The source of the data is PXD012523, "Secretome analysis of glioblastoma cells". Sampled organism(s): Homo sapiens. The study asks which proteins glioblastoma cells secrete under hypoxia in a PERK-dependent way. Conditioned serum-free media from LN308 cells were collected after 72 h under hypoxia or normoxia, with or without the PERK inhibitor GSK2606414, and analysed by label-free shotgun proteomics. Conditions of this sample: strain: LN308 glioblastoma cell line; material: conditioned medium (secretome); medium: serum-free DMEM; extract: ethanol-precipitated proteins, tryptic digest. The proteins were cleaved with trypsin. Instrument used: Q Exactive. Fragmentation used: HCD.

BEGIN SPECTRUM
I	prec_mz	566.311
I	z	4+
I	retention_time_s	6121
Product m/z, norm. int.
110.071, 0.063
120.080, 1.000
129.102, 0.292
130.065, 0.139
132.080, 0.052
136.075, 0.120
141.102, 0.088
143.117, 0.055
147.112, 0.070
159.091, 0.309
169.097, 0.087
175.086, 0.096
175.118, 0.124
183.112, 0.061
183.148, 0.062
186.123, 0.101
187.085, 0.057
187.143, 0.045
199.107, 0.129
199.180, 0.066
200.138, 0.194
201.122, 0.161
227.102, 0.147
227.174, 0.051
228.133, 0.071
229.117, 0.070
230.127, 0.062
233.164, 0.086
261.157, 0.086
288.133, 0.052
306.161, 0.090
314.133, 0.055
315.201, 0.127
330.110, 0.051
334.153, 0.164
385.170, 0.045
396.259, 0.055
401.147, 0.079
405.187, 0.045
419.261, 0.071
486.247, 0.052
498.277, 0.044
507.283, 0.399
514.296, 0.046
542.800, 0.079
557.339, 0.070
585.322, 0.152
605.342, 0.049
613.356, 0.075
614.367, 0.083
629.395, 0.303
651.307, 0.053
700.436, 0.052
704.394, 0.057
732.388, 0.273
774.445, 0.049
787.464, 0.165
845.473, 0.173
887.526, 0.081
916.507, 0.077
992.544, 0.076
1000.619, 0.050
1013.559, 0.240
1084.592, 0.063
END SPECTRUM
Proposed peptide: KEDLVFIFWAPESAPLK[+57.0215]SK
P(correct): 0.70
Close rivals: none in contention
Precursor neutral mass: 2261.215 Da
Peak identities: 120.080: immonium F | 129.102: y(1)-H2O | 141.102: int AP-CO | 147.112: y(1) | 159.091: immonium W | 169.097: int AP | 199.107: int PE-CO | 201.122: int DL-CO | 227.102: int PE | 229.117: int DL | 233.164: int FI-CO | 261.157: int FI | 306.161: int FW-CO | 314.133: int PES | 315.201: y(5)^2+ | 334.153: int FW | 385.170: int APES | 396.259: int PLK[+57.0215] | 419.261: y(3) | 498.277: y(9)-H2O^2+ | 507.283: y(9)^2+ | 542.800: y(10)^2+ | 585.322: b(5) | 629.395: y(5) | 700.436: y(6) | 704.394: a(6) | 732.388: b(6) | 787.464: y(7) | 845.473: b(7) | 916.507: y(8) | 992.544: b(8) | 1013.559: y(9) | 1084.592: y(10)